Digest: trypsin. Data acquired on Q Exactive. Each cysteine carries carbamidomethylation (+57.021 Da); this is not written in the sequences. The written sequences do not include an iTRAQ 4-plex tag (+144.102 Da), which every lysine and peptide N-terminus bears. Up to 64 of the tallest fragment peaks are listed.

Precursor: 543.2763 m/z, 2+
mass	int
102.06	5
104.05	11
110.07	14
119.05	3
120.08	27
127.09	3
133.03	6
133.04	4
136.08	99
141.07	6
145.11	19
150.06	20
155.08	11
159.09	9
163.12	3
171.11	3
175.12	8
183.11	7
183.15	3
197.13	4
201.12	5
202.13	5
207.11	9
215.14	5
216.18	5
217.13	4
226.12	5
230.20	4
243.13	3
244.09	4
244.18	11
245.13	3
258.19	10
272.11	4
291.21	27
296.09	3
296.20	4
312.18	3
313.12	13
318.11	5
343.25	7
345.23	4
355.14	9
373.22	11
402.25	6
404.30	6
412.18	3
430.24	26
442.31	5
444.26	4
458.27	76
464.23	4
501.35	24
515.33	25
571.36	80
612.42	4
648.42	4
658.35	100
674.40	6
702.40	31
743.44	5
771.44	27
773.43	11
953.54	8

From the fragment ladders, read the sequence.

Charge 2+ and m/z 543.2763 put the neutral mass of the precursor at 1084.538 Da.

b-ion series, N-terminus onward, starting at 1.007 (a proton):
b1 244.18: +243.17 = V with the terminal +144.10
b2 343.25: +99.07 = V
b3 458.27: +115.02 = D
b4 571.36: +113.09 = L/I
b5 702.40: +131.04 = M
b6 773.43: +71.03 = A
MH+ - H2O - last b ion: 294.10 = perhaps F + M(+15.99), or M + Y (order unknown)

Together the steps give VVDLMA[294.10 Da], with each open stretch written as its mass. L = Leu or Ile.

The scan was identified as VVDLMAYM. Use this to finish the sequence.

- YM: calculated 294.104, observed 294.10
Peptide mass: 1084.542 Da (calculated).

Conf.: very high
Marked peaks: 104.05 immonium M, 136.08 immonium Y, 145.11 tag ion, 150.06 y1, 216.18 a1, 244.18 b1, 313.12 y2, 343.25 b2, 458.27 b3, 571.36 b4, 674.40 a5, 702.40 b5, 773.43 b6